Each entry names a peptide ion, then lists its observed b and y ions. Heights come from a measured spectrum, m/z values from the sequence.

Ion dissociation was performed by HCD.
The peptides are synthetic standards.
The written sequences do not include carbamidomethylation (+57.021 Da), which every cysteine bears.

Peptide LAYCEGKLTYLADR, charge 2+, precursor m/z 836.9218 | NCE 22
175.119	363	y1
348.192	182	b3
361.183	91	y3
474.267	91	y4
508.222	91	b4
637.330	45	y5
663.330	409	y11(2+)
694.286	91	b6
738.378	227	y6
744.861	999	y12(2+)
780.380	272	y13(2+)
822.381	182	b7
851.462	363	y7
935.466	182	b8
979.557	45	y8
1036.579	318	y9
1165.621	227	y10
1199.577	45	b10
1312.661	91	b11
1325.652	182	y11
1488.715	45	y12
1498.725	227	b13

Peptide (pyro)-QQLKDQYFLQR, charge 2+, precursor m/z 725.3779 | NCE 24
175.119	290	y1
240.098	130	b2
303.178	240	y2
353.182	130	b3
416.262	300	y3
481.277	100	b4
549.291	480	y8(2+)
563.330	350	y4
596.304	420	b5
605.833	370	y9(2+)
724.362	250	b6
854.452	500	y6
887.426	120	b7
969.479	999	y7
1034.494	80	b8
1097.574	140	y8
1147.578	60	b9
1210.658	40	y9
1275.637	100	b10

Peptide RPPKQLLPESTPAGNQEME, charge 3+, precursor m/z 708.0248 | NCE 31
148.060	899	y1
254.161	100	b2
279.101	809	y2
360.729	70	b6(2+)
408.144	40	y3
417.271	330	b7(2+)
479.309	50	b4
530.319	80	b9(2+)
536.202	30	y4
573.835	60	b10(2+)
607.367	50	b5
624.359	539	b11(2+)
672.885	50	b12(2+)
708.404	999	b13(2+)
720.452	70	b6
736.915	470	b14(2+)
793.936	380	b15(2+)
833.536	450	b7
857.965	350	b16(2+)
875.356	70	y8
922.487	500	b17(2+)
988.007	40	b18(2+)
1059.631	50	b9
1146.663	40	b10
1247.711	240	b11

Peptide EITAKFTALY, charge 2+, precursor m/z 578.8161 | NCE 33
182.081	999	y1
243.134	130	b2
295.165	250	y2
344.182	40	b3
543.314	90	b5
690.382	80	b6
742.413	100	y6
791.430	50	b7
813.451	50	y7
862.467	260	b8
914.498	240	y8
975.551	60	b9

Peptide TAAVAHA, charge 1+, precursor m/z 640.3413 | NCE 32
173.092	120	b2
227.114	999	y2
244.129	290	b3
298.151	549	y3
343.198	210	b4
397.219	140	y4
414.235	130	b5
468.257	120	y5
551.294	270	b6

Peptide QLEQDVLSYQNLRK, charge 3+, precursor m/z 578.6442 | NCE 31
147.113	220	y1
242.150	170	b2
303.214	90	y2
329.703	90	y5(2+)
371.193	110	b3
411.235	230	y6(2+)
454.751	739	y7(2+)
511.293	689	y8(2+)
530.341	310	y4
560.827	340	y9(2+)
614.278	60	b5
618.341	609	y10(2+)
658.399	460	y5
682.370	470	y11(2+)
713.346	100	b6
746.891	579	y12(2+)
821.463	350	y6
908.495	999	y7
1021.579	450	y8
1120.647	60	y9
1235.674	90	y10

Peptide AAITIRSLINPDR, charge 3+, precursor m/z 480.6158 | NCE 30
143.081	120	b2
175.119	150	y1
194.103	20	y3(2+)
256.166	30	b3
290.146	10	y2
357.213	10	b4
387.199	120	y3
485.775	40	y8(2+)
501.242	130	y4
542.317	180	y9(2+)
592.841	999	y10(2+)
614.326	70	y5
649.383	869	y11(2+)
684.902	230	y12(2+)
713.430	30	b7
727.410	20	y6
814.442	40	y7
826.515	40	b8

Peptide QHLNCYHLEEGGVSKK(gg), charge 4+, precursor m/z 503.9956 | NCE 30
238.645	50	y3(2+)
261.156	400	y1
266.125	310	b2
288.179	380	y4(2+)
316.690	280	y5(2+)
379.209	150	b3
389.251	140	y2
442.196	50	b10(3+)
476.283	999	y3
477.206	170	b7(2+)
493.252	110	b4
533.748	90	b8(2+)
575.351	609	y4
584.942	140	b15(3+)
598.269	470	b9(2+)
628.972	619	y15(3+)
632.373	480	y5
662.791	240	b10(2+)
689.394	120	y6
691.301	270	b11(2+)
719.812	849	b12(2+)
760.862	629	y12(2+)
769.346	70	b13(2+)

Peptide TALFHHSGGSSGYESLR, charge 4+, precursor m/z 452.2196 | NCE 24
173.092	90	b2
175.119	170	y1
188.121	30	y3(2+)
252.642	20	y4(2+)
286.176	30	b3
288.203	80	y2
334.174	70	y5(2+)
375.235	699	y3
454.722	30	b9(2+)
498.238	80	b10(2+)
504.278	789	y4
541.754	80	b11(2+)
545.262	50	y15(3+)
570.265	999	b12(2+)
651.797	220	b13(2+)
667.341	50	y5
716.318	50	b14(2+)
724.362	20	y6
794.394	10	b7
908.437	10	b9
1139.523	50	b12

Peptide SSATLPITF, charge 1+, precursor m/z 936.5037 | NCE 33
166.086	20	y1
175.071	70	b2
246.108	70	b3
267.134	609	y2
347.156	320	b4
380.218	60	y3
460.240	100	b5
477.271	999	y4
557.293	90	b6
590.355	90	y5
670.377	20	b7
771.425	20	b8

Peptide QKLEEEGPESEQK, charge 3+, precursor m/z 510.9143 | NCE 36
147.113	370	y1
257.161	410	b2
275.171	400	y2
359.174	879	y6(2+)
370.245	120	b3
387.685	90	y7(2+)
404.214	120	y3
491.246	999	y4
499.287	70	b4
620.289	789	y5
628.330	60	b5
717.341	689	y6
774.363	589	y7
814.394	50	b7
903.405	70	y8

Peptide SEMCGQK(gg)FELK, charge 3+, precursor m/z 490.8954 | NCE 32
147.113	809	y1
217.082	999	b2
260.197	769	y2
348.122	110	b3
389.239	240	y3
536.308	679	y4
562.282	470	y8(2+)
627.802	200	y9(2+)
778.446	490	y5
906.504	260	y6
963.526	679	y7
1123.556	260	y8

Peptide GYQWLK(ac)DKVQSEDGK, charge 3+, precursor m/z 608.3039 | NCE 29
147.113	120	y1
204.134	340	y2
221.092	250	b2
319.161	210	y3
349.151	250	b3
503.246	110	y9(2+)
535.230	180	b4
588.299	490	y10(2+)
644.838	579	b10(2+)
663.294	200	y6
737.880	999	y12(2+)
762.363	110	y7
801.910	200	y13(2+)
890.458	50	y8
1005.485	100	y9
1175.590	40	y10

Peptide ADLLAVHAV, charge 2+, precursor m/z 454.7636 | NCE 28
118.086	10	y1
187.071	320	b2
189.123	30	y2
300.155	549	b3
305.190	30	y6(2+)
326.182	779	y3
361.732	60	y7(2+)
413.239	80	b4
425.251	260	y4
484.277	20	b5
496.288	999	y5
609.372	649	y6
720.404	20	b7
722.456	190	y7
837.483	70	y8